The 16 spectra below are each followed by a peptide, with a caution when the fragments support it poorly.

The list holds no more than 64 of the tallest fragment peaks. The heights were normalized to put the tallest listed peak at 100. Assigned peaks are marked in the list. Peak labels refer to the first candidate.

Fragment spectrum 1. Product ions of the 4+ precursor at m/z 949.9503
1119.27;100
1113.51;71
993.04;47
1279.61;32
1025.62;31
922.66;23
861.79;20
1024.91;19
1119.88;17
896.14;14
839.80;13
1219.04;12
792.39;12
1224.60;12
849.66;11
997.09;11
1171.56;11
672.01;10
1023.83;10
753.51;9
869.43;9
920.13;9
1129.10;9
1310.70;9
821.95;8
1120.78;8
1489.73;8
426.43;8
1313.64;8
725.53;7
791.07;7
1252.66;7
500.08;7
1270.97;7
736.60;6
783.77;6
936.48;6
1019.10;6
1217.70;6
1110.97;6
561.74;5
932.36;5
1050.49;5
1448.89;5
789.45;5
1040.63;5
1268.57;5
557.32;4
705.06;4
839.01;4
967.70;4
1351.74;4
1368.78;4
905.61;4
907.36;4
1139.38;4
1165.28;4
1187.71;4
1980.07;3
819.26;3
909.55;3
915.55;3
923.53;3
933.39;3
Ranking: no reliable match
Measured neutral mass: 3795.772 Da

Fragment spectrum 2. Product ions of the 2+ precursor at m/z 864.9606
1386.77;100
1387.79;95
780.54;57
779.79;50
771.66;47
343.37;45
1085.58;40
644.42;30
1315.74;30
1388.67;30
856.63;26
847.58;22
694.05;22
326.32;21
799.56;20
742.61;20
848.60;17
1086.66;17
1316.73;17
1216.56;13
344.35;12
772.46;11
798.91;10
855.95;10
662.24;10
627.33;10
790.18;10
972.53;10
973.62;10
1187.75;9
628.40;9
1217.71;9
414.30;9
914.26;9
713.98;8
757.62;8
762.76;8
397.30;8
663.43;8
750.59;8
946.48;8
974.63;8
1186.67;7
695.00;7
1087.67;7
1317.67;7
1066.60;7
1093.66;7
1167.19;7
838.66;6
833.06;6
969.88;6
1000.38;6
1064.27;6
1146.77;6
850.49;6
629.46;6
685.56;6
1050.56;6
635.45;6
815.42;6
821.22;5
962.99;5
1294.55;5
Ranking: not identified
Measured neutral mass: 1727.907 Da

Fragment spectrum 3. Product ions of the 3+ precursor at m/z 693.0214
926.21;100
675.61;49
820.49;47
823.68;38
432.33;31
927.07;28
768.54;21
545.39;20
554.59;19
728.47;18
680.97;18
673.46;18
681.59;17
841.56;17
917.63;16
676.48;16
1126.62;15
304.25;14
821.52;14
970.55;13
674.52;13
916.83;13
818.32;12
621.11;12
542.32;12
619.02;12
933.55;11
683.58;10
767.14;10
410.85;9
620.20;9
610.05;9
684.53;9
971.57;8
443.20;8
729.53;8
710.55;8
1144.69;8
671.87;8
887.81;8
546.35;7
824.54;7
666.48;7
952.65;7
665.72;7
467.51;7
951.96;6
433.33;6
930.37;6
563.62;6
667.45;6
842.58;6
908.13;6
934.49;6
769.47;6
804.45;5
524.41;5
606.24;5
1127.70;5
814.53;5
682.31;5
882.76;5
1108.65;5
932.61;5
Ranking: unidentified
Measured neutral mass: 2076.042 Da

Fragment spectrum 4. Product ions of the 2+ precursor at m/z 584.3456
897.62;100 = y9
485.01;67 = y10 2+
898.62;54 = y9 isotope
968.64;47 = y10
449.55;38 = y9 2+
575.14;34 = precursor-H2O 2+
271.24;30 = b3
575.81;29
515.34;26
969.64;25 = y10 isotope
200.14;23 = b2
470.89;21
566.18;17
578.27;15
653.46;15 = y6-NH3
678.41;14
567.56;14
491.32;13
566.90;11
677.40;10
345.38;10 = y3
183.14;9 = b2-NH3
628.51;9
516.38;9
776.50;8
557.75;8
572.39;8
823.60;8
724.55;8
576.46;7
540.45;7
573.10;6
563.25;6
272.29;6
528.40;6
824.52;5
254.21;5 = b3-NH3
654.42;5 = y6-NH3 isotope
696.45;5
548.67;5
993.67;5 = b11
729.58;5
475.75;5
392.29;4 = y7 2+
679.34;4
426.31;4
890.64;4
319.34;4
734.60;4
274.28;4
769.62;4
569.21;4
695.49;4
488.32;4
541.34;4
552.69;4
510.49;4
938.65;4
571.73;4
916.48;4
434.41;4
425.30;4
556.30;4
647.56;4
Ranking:
  AKAGGIDPLLGR [50%]
Measured neutral mass: 1166.677 Da

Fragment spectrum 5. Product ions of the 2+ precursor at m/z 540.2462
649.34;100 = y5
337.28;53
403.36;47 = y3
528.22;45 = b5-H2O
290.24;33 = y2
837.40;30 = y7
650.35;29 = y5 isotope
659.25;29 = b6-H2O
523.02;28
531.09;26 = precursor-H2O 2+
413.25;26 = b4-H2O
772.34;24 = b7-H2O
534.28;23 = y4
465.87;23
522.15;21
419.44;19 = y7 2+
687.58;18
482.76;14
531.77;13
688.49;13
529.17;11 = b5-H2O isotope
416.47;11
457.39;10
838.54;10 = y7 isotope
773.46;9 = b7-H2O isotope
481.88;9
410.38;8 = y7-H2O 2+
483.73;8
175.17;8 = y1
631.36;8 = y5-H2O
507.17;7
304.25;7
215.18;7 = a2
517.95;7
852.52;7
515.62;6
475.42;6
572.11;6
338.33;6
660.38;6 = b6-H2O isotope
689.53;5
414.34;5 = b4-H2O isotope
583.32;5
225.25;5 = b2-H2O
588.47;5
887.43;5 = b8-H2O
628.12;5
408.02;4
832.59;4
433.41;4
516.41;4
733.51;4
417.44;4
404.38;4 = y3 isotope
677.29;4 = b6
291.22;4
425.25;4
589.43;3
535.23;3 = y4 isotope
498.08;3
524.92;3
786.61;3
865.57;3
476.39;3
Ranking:
  ELGMDMLDR [99%]
Precursor mass error: -0.8 ppm | Intensity explained: 60% | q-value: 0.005 | Measured neutral mass: 1078.478 Da

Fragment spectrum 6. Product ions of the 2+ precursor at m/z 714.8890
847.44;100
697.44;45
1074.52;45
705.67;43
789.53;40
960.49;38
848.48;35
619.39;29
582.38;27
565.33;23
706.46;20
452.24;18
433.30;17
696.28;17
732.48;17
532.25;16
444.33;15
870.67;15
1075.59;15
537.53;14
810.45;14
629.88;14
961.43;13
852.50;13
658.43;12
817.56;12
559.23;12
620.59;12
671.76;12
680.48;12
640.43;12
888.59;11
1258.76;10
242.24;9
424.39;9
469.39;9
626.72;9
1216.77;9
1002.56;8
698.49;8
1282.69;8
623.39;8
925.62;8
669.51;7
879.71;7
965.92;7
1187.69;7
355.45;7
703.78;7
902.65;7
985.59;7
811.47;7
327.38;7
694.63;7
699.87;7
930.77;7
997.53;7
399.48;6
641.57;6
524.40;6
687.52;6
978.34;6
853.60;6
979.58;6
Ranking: none found
Measured neutral mass: 1427.763 Da

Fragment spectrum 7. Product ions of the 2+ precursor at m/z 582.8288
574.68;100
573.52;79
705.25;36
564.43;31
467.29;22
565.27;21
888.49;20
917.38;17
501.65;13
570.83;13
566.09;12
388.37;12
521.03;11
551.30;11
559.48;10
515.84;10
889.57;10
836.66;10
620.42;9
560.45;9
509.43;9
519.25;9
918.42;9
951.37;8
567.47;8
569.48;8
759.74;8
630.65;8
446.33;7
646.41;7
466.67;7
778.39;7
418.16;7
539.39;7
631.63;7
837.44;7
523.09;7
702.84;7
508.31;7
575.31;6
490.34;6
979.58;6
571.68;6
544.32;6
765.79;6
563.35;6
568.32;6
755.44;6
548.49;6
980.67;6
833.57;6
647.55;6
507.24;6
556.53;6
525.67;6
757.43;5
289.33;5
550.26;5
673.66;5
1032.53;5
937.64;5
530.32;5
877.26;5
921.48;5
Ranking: no confident match
Measured neutral mass: 1163.643 Da

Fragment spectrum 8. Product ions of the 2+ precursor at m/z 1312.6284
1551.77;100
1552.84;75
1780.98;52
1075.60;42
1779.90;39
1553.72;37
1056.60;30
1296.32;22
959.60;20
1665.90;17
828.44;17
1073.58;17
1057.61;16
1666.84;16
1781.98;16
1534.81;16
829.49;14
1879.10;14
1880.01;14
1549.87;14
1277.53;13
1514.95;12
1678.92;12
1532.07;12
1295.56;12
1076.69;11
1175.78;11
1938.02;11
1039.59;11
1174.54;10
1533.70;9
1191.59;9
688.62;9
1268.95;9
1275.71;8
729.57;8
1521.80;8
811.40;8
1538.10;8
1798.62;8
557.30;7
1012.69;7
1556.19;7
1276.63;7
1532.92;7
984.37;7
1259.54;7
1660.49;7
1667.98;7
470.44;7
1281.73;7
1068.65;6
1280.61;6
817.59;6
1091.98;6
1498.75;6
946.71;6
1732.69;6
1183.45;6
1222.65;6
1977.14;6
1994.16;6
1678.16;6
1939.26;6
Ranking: unassigned
Measured neutral mass: 2623.242 Da

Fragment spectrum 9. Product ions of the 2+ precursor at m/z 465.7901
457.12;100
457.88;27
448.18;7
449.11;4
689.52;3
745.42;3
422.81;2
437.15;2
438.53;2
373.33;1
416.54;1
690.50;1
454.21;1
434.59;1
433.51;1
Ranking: unknown
Measured neutral mass: 929.566 Da

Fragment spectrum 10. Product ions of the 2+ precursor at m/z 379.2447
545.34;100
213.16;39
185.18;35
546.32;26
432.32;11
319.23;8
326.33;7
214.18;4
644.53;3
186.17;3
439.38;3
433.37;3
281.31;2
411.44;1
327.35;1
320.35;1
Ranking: not identified
Measured neutral mass: 756.475 Da

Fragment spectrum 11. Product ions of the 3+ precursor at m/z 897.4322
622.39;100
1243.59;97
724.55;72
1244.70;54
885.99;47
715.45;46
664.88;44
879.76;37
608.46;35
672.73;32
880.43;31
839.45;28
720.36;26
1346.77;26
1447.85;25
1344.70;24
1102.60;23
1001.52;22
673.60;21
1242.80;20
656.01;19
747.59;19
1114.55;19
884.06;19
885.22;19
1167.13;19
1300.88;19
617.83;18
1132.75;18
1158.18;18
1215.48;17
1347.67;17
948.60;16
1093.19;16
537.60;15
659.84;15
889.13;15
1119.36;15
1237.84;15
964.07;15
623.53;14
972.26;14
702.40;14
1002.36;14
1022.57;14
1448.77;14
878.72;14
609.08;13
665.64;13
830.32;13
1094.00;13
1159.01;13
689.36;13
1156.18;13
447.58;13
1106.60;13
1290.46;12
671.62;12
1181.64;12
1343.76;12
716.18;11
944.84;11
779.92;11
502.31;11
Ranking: no peptide assigned
Measured neutral mass: 2689.275 Da

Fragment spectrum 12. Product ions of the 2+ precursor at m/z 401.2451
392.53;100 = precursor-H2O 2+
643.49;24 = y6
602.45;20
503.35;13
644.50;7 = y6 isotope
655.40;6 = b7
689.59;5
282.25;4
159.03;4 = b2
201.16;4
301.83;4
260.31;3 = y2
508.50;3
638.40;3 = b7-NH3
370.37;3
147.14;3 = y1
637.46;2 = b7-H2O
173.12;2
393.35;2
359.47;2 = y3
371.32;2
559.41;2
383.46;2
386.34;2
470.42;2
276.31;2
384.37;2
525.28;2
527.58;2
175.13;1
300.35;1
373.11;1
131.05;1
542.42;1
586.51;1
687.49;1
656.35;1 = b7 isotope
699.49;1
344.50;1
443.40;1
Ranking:
  GTGNIVIK [85%]
Precursor mass error: +0.1 ppm | Intensity explained: 64% | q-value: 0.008 | Measured neutral mass: 800.476 Da

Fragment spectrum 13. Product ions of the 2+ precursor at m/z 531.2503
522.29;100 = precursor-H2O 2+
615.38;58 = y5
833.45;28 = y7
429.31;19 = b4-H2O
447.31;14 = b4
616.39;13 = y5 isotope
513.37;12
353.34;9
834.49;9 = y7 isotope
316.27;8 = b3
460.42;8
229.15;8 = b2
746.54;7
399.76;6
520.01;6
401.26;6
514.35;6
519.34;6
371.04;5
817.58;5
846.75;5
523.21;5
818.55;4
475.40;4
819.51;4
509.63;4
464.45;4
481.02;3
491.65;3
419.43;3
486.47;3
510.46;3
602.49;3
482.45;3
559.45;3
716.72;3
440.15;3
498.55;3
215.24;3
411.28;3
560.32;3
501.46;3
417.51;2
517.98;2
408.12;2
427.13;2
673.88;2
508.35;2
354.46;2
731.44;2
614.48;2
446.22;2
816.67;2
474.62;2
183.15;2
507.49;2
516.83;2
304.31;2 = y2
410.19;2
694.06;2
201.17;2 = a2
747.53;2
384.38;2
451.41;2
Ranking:
  IDSMPDVER [85%]
Precursor mass error: +0.1 ppm | Intensity explained: 58% | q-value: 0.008 | Measured neutral mass: 1060.486 Da

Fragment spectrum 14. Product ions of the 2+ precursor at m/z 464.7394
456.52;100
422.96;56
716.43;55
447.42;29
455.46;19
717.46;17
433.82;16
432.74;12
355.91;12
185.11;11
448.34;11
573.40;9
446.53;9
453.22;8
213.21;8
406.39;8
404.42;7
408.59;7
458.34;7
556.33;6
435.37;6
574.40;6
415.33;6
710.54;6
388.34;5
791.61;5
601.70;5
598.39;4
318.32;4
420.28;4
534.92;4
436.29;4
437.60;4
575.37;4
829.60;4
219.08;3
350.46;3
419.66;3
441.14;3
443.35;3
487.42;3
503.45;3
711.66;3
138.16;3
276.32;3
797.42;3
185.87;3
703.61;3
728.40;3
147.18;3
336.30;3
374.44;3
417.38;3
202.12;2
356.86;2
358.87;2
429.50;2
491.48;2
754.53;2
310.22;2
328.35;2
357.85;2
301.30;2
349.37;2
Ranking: no confident match
Measured neutral mass: 927.464 Da

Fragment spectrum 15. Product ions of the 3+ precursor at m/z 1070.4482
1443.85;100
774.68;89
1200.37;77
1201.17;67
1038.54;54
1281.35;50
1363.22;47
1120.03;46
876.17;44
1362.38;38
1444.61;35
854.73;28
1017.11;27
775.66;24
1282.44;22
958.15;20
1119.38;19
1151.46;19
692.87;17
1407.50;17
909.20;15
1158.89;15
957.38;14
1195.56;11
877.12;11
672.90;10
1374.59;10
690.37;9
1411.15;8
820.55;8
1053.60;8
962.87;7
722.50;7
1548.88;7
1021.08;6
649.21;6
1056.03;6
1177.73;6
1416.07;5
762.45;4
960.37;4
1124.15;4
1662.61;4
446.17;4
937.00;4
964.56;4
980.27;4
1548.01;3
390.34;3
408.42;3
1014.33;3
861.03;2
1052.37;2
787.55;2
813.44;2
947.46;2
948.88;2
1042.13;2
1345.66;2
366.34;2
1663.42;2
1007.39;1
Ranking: unidentified
Measured neutral mass: 3208.323 Da

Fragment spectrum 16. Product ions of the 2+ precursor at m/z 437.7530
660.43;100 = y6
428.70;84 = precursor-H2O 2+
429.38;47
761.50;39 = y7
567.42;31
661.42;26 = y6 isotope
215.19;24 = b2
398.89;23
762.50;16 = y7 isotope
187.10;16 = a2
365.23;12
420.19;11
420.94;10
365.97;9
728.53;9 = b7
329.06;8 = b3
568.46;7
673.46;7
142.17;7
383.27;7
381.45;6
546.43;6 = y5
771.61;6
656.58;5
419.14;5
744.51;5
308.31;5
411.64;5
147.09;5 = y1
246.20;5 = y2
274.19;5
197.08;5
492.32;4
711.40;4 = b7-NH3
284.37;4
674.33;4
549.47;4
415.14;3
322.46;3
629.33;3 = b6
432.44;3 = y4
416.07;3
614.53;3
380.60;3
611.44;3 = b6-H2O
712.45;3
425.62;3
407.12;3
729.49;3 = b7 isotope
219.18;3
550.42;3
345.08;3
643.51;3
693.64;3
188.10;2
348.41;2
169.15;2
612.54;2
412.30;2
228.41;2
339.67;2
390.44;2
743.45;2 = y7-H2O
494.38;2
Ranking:
  ITNNSVVK [98%]
Precursor mass error: -0.6 ppm | Intensity explained: 55% | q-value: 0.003 | Measured neutral mass: 873.491 Da

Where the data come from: Species in the dataset: Bathymodiolus thermophilus and Bathymodiolus azoricus. Conditions of this sample: material: gill tissue. Protease used: trypsin. The fragment scans are low resolution (about ±0.5 m/z).